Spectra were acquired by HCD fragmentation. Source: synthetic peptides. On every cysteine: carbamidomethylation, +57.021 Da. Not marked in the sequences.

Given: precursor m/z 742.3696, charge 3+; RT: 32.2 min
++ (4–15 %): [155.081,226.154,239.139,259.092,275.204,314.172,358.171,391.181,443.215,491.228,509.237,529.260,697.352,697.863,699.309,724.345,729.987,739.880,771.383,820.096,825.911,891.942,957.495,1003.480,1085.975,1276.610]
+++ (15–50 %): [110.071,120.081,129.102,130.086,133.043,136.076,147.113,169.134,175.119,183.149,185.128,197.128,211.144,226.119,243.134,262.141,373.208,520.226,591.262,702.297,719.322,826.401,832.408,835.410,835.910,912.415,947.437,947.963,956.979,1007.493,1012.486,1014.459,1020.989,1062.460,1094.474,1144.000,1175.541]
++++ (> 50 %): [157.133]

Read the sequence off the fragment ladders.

A neutral mass of 2224.087 Da follows from the precursor at m/z 742.3696 with charge 3+.

From a start of water plus a proton (19.018), the y ions read from the C-terminal end:
y1 147.113: +128.095 = K
y2 262.141: +115.028 = D
y3 391.181: +129.040 = E
y4 520.226: +129.045 = E
y5 591.262: +71.036 = A
y6 719.322: +128.060 = Q
y7 832.408: +113.086 = L/I
y8 947.437: +115.029 = D
y9 1062.460: +115.023 = D
y10 1175.541: +113.081 = L/I
From the last y ion up to MH+: 1049.55 = an unassigned stretch

b ladder, starting at 1.007 for a proton, read from the N-terminus:
b2 185.128: +184.121 = a mass that would fit A + L/I
b3 314.172: +129.044 = E
b4 443.215: +129.043 = E

Across the two ladders, b 443.215 to the complement of y 1175.541: 607.35 = an unassigned stretch

That gives <184.121>EE<607.35>LDDLQAEEDK; these steps do not settle the rest. L = Leu or Ile.

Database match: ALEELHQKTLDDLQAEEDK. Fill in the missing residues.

184.121 = AL (calculated 184.121)
607.35 = LHQKT (calculated 607.344)
Calculated mass 2224.086 Da; observed 2224.087 Da.

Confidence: 99%
Labelled peaks: immonium H 110.071, y1-H2O 129.102, y1-NH3 130.086, y1 147.113, a2 157.133, b2 185.128, int. LE 243.134, int. EE 259.092, y2 262.141, b3 314.172, y3 391.181, b4 443.215, int. EELH 509.237, y4 520.226, y5 591.262, b12^2 697.352, y6-NH3 702.297, y6 719.322, y14-H2O^2 826.401, y7 832.408, y14^2 835.410, y14^2 iso1 835.910, y15^2 891.942, y8 947.437, y16-NH3^2 947.963, y17-NH3^2 1012.486, y17^2 1020.989, y9 1062.460, y10 1175.541, y11 1276.610